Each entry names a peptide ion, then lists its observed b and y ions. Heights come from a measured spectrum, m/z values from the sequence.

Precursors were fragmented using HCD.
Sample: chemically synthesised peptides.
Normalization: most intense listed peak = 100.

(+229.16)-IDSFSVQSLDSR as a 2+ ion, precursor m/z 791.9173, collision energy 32
262.151 = 100 (y2) / 1321.684 = 35 (b10) / 458.281 = 31 (b2) / 1125.553 = 22 (y10) / 343.254 = 14 (b1) /
779.414 = 14 (b5) / 1240.580 = 14 (y11) / 878.482 = 12 (b6) / 1006.541 = 10 (b7) / 175.119 = 9 (y1) /
692.382 = 8 (b4) / 545.313 = 7 (b3) / 891.453 = 6 (y8) / 1093.573 = 5 (b8) / 1038.521 = 4 (y9) /
377.178 = 3 (y3) / 577.294 = 3 (y5) / 705.353 = 3 (y6) / 1408.716 = 3 (b11) / 804.421 = 2 (y7) /
1206.657 = 2 (b9) / 490.262 = 1 (y4)

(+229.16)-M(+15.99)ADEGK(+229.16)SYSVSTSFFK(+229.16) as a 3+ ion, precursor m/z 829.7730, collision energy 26
963.025 = 100 (y13(2+)) / 563.270 = 50 (b3) / 771.897 = 50 (b10(2+)) / 815.413 = 50 (b11(2+)) / 945.524 = 50 (y6) /
376.276 = 25 (y1) / 523.344 = 25 (y2) / 670.413 = 25 (y3) / 722.363 = 25 (b9(2+)) / 757.445 = 25 (y4) /
858.492 = 25 (y5) / 865.937 = 25 (b12(2+)) / 898.503 = 25 (y12(2+)) / 1056.057 = 25 (y15(2+)) / 1056.522 = 25 (b15(2+))

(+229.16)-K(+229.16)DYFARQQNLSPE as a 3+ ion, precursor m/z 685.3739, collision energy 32
245.113 = 100 (y2) / 351.731 = 27 (b2(2+)) / 905.504 = 22 (b11(2+)) / 805.446 = 17 (b9(2+)) / 332.145 = 12 (y3) /
861.988 = 10 (b10(2+)) / 702.455 = 6 (b2) / 433.263 = 3 (b3(2+)) / 620.366 = 3 (b6(2+)) / 748.425 = 3 (b8(2+)) /
148.060 = 2 (y1) / 294.218 = 2 (b1(2+)) / 506.797 = 2 (b4(2+)) / 542.316 = 2 (b5(2+)) / 587.428 = 2 (b1) /
684.395 = 2 (b7(2+)) / 1189.596 = 1 (y10) / 1352.659 = 1 (y11)

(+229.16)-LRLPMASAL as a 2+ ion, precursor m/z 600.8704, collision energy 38
499.805 = 100 (b7(2+)) / 535.323 = 83 (b8(2+)) / 132.102 = 53 (y1) / 420.770 = 36 (b5(2+)) / 203.139 = 35 (y2) /
456.289 = 34 (b6(2+)) / 840.533 = 19 (b5) / 343.254 = 18 (b1) / 499.355 = 18 (b2) / 911.570 = 16 (b6) /
998.602 = 16 (b7) / 858.487 = 13 (y8) / 1069.639 = 11 (b8) / 589.301 = 10 (y6) / 355.250 = 8 (b4(2+)) /
612.439 = 8 (b3) / 290.171 = 5 (y3)

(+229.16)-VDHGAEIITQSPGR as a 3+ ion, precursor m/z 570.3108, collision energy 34
419.716 = 100 (b6(2+)) / 645.331 = 32 (y6) / 319.677 = 30 (b4(2+)) / 355.195 = 26 (b5(2+)) / 476.258 = 22 (b7(2+)) /
758.416 = 20 (y7) / 291.166 = 14 (b3(2+)) / 416.225 = 11 (y4) / 544.284 = 10 (y5) / 444.266 = 9 (b2) /
838.426 = 7 (b6) / 329.193 = 6 (y3) / 871.500 = 6 (y8) / 581.324 = 5 (b3) / 1000.542 = 4 (y9) /
951.510 = 3 (b7) / 175.119 = 2 (y1) / 532.801 = 2 (b8(2+)) / 638.346 = 2 (b4) / 709.383 = 2 (b5) /
583.324 = 1 (b9(2+)) / 1071.579 = 1 (y10)

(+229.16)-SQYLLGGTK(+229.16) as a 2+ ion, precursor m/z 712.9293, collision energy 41
608.324 = 100 (b3) / 445.261 = 87 (b2) / 721.408 = 71 (b4) / 591.366 = 61 (y4) / 317.202 = 51 (b1) /
376.276 = 45 (y1) / 704.450 = 43 (y5) / 834.492 = 25 (b5) / 817.534 = 21 (y6) / 534.345 = 20 (y3) /
477.323 = 13 (y2) / 891.514 = 12 (b6) / 980.598 = 12 (y7) / 948.535 = 7 (b7) / 1108.656 = 4 (y8) /
1049.583 = 3 (b8)

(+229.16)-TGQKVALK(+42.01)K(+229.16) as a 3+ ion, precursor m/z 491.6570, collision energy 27
376.276 = 100 (y1) / 546.381 = 81 (y2) / 659.465 = 70 (y3) / 322.700 = 55 (b4(2+)) / 730.502 = 54 (y4) /
407.753 = 21 (b6(2+)) / 372.234 = 20 (b5(2+)) / 273.694 = 18 (y2(2+)) / 330.236 = 18 (y3(2+)) / 365.755 = 14 (y4(2+)) /
644.393 = 14 (b4) / 743.461 = 10 (b5) / 464.295 = 9 (b7(2+)) / 814.498 = 7 (b6) / 829.571 = 5 (y5) /
415.289 = 3 (y5(2+)) / 927.582 = 3 (b7)

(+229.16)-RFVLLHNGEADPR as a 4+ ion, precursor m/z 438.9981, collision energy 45
272.172 = 100 (y2) / 175.119 = 81 (y1) / 429.792 = 29 (b5(2+)) / 373.250 = 23 (b4(2+)) / 745.492 = 20 (b4) /
316.708 = 11 (b3(2+)) / 858.576 = 10 (b5) / 632.408 = 9 (b3) / 193.639 = 8 (b1(2+)) / 267.173 = 6 (b2(2+)) /
386.271 = 6 (b1) / 498.321 = 6 (b6(2+)) / 533.340 = 4 (b2) / 370.564 = 3 (b7(3+)) / 389.571 = 2 (b8(3+)) /
555.343 = 2 (b7(2+)) / 332.550 = 1 (b6(3+))

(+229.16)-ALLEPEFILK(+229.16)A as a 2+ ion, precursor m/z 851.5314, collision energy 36
1046.645 = 100 (y7) / 656.418 = 92 (b4) / 414.291 = 59 (b2) / 527.375 = 46 (b3) / 301.207 = 37 (b1) /
560.397 = 24 (y3) / 1029.582 = 24 (b7) / 447.313 = 21 (y2) / 1142.666 = 19 (b8) / 807.008 = 18 (b10(2+)) /
882.513 = 18 (b6) / 1175.687 = 18 (y8) / 1288.771 = 17 (y9) / 820.549 = 15 (y5) / 1401.855 = 14 (y10) /
673.481 = 11 (y4) / 1255.750 = 8 (b9) / 949.592 = 7 (y6)

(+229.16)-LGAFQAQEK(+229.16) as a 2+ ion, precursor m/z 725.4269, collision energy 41
471.313 = 100 (b3) / 376.276 = 91 (y1) / 400.276 = 82 (b2) / 746.440 = 71 (b5) / 343.254 = 65 (b1) /
618.381 = 61 (b4) / 505.318 = 54 (y2) / 704.414 = 39 (y4) / 633.377 = 28 (y3) / 817.477 = 28 (b6) /
832.473 = 17 (y5) / 945.536 = 17 (b7) / 979.541 = 17 (y6) / 1107.600 = 17 (y8) / 1074.578 = 11 (b8)